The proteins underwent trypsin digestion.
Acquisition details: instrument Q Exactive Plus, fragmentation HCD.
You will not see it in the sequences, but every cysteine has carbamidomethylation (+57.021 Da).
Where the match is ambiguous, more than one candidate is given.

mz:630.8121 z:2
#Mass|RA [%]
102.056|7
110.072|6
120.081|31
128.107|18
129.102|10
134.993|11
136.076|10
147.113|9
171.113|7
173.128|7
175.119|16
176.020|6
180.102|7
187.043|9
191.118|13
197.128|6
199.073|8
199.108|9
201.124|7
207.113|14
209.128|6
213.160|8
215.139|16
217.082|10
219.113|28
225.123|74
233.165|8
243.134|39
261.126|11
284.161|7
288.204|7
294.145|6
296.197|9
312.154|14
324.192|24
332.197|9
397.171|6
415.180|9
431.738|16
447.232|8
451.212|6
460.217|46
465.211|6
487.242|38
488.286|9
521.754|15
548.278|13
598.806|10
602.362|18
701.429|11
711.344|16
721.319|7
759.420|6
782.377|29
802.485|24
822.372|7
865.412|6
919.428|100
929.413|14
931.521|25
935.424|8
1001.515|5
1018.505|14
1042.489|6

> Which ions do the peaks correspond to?
y1 +R	175.119
y4 +SQG	447.232
y5 +T	548.278
y6 +Y	711.344
y7 +A	782.377
y8 +M(ox)	929.413
y8++	465.211
y9 +L	1042.489
y9++	521.754
b2 +FA	219.113
b3 +L	332.197
y8-CH4SO	865.412
a2	191.118
parent-CH4SO++	598.806
imm F	120.081
imm Y	136.076

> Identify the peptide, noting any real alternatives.
FALM(ox)AYTSQGR, 90%

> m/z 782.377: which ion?
The peak at m/z 782.377 is y7: the last 7 residues (AYTSQGR), charge 1+.

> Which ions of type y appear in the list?
y1, y4, y5, y6, y7, y8 and y9.

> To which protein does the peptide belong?
Cap-specific mRNA (nucleoside-2'-O-)-methyltransferase 2 (WBGene00118197, A0A2A6BF34, Pristionchus pacificus), residues 707 to 717.